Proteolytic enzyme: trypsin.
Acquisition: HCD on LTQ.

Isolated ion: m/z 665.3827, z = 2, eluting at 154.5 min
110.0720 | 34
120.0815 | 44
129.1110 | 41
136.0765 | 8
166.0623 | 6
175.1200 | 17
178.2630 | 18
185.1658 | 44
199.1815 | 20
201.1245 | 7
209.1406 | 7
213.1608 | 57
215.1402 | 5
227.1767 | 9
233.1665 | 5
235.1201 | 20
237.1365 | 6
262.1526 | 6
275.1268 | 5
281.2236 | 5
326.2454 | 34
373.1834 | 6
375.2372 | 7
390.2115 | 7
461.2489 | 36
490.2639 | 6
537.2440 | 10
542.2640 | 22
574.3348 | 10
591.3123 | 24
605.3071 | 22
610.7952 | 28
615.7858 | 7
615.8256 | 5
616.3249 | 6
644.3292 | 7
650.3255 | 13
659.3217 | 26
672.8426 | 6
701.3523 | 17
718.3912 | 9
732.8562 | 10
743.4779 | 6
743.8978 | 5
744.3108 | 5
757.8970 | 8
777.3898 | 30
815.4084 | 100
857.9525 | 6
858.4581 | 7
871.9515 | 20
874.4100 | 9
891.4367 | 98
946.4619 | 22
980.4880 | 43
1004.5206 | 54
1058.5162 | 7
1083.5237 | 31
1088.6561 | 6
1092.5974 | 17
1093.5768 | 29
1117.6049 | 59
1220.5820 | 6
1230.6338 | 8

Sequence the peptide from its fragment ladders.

Precursor at m/z 665.3827 and 2+, hence neutral mass 1328.751 Da.

We read the y series from the C-terminus, starting from water plus a proton (19.018):
y1 175.1200: +156.1022 = R
y3 375.2372: +200.1172 = possibly L/I + S, or T + V
y4 490.2639: +115.0267 = D
y5 591.3123: +101.0484 = T
y6 777.3898: +186.0775 = W
y7 891.4367: +114.0469 = N
y8 1004.5206: +113.0839 = L/I
y9 1117.6049: +113.0843 = L/I
What remains between the final y ion and the whole peptide (MH+)? 212.15 = possibly L/I + V

Starting from a proton (1.007), the b series reads from the N-terminus:
b2 213.1608: +212.1535 = possibly L/I + V
b3 326.2454: +113.0846 = L/I

Partial sequence: {212.1535}LLNWTD{200.1172}R. L is written for L/I.

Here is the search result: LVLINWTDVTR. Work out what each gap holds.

LV accounts for the 212.1535 gap (calc. 212.152).
VT accounts for the 200.1172 gap (calc. 200.116).
The peptide's calculated mass is 1328.745 Da.

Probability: 99%
Ions assigned:
ion	m/z
y1	175.12
y3	375.24
y4	490.26
y5	591.31
y6	777.39
y7	891.44
y8	1004.52
y9	1117.60
b2	213.16
b3	326.25
y7-NH3	874.41
a2	185.17
Probable co-eluting peptide: RYLGDIFDIHGGGLDLIFPHHENEIAQSR (5+), giving y2 262.15, y3 390.21, y4 461.25, y5 574.33, b5 605.31, b6 718.39, y8 946.46, b8 980.49, y9 1083.52, b9 1093.58, y10 1220.58, b10 1230.63